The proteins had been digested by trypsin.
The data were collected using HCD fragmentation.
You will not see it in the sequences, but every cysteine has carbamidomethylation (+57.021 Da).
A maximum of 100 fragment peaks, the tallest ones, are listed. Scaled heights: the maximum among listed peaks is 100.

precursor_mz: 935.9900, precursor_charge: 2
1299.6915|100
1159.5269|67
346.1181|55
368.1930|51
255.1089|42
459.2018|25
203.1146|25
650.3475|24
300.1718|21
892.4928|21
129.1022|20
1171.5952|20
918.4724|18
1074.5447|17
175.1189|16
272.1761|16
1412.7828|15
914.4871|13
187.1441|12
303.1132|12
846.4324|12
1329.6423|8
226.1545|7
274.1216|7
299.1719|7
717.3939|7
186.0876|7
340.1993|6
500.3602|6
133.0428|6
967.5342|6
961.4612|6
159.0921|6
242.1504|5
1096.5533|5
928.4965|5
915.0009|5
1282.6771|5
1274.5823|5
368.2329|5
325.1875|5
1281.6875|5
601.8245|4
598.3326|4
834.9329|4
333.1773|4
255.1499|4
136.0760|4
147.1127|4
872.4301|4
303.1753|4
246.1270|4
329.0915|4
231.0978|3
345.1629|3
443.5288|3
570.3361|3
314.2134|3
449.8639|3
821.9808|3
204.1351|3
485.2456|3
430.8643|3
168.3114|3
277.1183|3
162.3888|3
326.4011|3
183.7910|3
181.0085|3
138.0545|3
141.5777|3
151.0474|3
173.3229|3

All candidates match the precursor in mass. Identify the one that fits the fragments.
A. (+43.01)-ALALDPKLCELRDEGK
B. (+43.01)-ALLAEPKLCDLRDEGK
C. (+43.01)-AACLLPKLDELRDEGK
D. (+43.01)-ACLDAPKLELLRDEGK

Candidate C. b and y ions that find a matching peak: 6 for A, 4 for B, 14 for C and 4 for D.

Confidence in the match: 99%
Labelled peaks:
mz,ion
129.1022,y1-H2O
133.0428,imm C(cam)
147.1127,y1
186.0876,b2
204.1351,y2
333.1773,y3
346.1181,b3
459.2018,b4
601.8245,y10 2+
650.3475,y11 2+
717.3939,y6
834.9329,y14-NH3 2+
846.4324,y7
961.4612,y8
1074.5447,y9
1281.6875,y11-H2O
1282.6771,y11-NH3
1299.6915,y11
1412.7828,y12